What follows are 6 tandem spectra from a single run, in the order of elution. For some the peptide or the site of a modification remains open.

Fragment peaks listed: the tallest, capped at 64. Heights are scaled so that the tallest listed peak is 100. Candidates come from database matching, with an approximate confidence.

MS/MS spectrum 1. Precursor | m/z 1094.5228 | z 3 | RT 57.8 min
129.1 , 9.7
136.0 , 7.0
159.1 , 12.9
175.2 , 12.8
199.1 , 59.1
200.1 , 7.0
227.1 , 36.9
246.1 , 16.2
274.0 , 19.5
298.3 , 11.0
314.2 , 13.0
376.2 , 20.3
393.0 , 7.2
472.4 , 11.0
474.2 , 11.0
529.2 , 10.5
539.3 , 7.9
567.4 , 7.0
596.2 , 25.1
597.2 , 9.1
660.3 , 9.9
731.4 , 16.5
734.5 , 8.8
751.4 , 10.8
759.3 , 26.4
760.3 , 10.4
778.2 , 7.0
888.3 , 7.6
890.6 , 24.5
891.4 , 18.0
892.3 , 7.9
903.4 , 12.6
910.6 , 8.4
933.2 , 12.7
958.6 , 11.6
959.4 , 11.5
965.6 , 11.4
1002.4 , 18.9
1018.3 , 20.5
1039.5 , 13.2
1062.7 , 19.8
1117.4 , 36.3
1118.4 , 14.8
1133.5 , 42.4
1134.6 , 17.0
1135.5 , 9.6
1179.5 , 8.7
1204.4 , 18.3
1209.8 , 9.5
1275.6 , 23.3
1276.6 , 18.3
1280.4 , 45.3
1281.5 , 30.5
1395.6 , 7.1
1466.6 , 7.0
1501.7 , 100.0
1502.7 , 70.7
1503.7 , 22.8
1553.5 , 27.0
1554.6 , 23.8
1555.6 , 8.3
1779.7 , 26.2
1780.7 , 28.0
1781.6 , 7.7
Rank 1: no confident match

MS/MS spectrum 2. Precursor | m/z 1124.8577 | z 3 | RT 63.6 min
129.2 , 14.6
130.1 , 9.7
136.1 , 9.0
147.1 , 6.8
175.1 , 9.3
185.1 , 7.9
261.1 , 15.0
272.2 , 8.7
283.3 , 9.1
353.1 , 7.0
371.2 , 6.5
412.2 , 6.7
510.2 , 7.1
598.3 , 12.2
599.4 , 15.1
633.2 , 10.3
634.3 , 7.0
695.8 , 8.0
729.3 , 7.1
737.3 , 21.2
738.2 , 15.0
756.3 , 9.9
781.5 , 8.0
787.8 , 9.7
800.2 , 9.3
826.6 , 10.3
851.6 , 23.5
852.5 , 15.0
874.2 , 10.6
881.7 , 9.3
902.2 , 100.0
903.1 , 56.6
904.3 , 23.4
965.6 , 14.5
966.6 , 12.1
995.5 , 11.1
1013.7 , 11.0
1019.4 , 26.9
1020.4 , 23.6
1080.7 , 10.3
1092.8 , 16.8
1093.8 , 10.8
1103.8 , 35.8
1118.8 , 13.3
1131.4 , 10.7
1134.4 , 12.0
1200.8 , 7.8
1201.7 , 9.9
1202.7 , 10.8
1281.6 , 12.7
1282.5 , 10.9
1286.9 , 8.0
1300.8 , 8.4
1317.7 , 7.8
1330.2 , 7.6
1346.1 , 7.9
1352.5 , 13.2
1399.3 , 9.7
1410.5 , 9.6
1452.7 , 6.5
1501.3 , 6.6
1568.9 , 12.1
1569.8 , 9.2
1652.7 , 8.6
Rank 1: not identified

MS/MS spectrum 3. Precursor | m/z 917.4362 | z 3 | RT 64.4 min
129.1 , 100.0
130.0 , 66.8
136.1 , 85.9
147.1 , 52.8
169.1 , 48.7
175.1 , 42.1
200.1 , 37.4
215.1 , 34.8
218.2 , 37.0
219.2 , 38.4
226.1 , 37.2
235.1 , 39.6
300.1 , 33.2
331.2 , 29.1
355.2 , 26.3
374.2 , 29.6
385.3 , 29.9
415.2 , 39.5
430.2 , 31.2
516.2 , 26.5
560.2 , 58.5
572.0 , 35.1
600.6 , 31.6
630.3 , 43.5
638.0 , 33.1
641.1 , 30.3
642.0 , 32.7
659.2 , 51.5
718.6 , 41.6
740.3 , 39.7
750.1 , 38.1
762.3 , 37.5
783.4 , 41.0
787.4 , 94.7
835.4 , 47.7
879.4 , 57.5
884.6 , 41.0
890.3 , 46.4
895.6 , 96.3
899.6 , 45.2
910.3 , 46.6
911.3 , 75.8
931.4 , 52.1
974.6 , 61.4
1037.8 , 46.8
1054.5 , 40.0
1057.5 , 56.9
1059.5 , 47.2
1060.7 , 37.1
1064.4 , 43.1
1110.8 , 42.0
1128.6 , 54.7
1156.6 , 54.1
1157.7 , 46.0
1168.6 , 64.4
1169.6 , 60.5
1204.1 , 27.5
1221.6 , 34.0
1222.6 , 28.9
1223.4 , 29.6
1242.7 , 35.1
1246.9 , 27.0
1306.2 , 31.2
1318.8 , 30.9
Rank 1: unknown

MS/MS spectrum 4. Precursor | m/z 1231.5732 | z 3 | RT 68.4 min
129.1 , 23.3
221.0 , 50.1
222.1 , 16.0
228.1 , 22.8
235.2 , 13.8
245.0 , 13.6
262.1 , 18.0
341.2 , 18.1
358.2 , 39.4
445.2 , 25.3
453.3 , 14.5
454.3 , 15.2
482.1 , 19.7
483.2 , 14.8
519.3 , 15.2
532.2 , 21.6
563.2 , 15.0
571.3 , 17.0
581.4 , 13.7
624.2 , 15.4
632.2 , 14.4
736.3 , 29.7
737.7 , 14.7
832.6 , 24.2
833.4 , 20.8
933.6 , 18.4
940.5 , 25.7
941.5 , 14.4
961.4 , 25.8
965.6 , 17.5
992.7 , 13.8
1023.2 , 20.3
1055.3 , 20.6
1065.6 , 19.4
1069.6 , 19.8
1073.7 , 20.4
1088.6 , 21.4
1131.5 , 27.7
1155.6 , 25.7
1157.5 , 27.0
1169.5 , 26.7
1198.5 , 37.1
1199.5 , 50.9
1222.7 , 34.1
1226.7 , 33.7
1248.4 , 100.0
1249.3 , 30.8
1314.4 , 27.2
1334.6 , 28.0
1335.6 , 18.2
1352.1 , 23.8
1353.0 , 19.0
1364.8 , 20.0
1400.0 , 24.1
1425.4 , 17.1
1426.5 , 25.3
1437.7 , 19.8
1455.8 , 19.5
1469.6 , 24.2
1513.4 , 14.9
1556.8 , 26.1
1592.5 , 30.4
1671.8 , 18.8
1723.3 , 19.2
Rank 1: unassigned

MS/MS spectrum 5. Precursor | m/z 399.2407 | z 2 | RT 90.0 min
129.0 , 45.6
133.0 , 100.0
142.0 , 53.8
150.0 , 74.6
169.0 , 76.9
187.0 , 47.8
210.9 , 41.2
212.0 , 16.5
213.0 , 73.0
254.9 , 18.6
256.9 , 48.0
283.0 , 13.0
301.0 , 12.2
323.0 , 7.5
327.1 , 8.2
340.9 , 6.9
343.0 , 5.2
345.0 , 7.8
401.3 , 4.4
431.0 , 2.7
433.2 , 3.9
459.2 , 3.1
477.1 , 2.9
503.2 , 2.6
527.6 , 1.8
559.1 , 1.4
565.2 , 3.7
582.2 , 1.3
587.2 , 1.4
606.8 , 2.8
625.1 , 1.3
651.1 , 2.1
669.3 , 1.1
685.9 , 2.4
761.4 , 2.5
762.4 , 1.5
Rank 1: no confident match

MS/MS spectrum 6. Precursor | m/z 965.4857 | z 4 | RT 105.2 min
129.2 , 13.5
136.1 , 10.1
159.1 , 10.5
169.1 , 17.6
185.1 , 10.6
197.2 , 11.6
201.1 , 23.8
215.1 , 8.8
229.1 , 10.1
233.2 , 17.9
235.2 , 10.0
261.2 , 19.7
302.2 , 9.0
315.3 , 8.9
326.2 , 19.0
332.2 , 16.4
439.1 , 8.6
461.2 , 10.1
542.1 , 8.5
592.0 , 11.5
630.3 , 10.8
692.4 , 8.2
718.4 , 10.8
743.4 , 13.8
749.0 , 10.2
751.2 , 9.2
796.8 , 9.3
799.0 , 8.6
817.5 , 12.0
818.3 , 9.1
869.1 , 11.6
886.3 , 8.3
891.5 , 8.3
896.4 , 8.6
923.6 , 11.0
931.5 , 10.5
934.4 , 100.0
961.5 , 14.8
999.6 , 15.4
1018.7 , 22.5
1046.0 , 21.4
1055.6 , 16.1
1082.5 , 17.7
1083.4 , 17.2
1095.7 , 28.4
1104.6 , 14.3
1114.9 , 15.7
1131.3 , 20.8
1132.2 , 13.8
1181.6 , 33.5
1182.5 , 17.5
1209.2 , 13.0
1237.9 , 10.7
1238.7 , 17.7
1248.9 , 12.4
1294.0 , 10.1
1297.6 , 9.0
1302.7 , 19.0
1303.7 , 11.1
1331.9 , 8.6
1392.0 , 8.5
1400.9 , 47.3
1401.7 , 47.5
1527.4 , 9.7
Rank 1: unassigned

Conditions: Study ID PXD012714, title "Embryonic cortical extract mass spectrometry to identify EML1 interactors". Sample origin: Mus musculus. Sample details: strain: Swiss; material: embryonic cerebral cortex lysate; time: embryonic day 13.5; extract: Strep-Tactin pull-down, on-bead tryptic digest. Digested with trypsin. Instrument: Orbitrap Fusion (fragmentation by HCD). The fragment scans are low resolution (about ±0.5 m/z).